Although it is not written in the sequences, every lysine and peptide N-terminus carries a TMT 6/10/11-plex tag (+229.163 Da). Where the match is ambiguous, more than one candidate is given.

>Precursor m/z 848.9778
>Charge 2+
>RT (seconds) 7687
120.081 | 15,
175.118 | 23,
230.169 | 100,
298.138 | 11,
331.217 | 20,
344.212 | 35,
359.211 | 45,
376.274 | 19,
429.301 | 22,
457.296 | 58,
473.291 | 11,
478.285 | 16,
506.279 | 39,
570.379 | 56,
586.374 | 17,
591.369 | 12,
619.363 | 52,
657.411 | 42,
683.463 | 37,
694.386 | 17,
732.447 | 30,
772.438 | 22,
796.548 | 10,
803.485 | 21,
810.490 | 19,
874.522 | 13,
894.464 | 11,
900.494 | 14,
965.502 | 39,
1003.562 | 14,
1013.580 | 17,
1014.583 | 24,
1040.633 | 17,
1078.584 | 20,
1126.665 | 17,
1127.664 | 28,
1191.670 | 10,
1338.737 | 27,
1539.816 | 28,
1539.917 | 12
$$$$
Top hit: EFLIAAETFGLTR - 0.99
Chemical formula: C76[13C]4H126N17[15N]O22
Precursor error: +0.7 ppm
Cleavages seen: 8 of 12
Source protein: Adenosine deaminase-like protein (Ada, Q9VHH7)
Organism: Drosophila melanogaster
Residues the ladder does not order: T8-T12
Fragment annotation: y1+ (175.118), y6+ (694.386), y8+ (894.464), y9+ (965.502), y10+ (1078.584), y11+ (1191.670), y12+ (1338.737), b1+ (359.211), b2+ (506.279), b3+ (619.363), b4+ (732.447), b5+ (803.485), b6+ (874.522), b7+ (1003.562), a1+ (331.217), a2+ (478.285), a3+ (591.369), immonium F (120.081), cleaved tag (230.169)

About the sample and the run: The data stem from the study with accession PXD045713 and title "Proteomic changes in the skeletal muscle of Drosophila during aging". Biological source: Drosophila melanogaster. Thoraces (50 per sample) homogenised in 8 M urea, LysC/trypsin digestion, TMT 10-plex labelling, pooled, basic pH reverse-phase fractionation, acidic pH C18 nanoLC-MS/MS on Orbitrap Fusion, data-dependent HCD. Sample details: run type: fraction series; strain: w1118; material: thorax (skeletal muscle), male; mixed conditions: age 1 week and 8 weeks; fraction: 4. The peptides result from digestion with trypsin. The mass spectrometer used was Orbitrap Fusion, with HCD as the fragmentation method.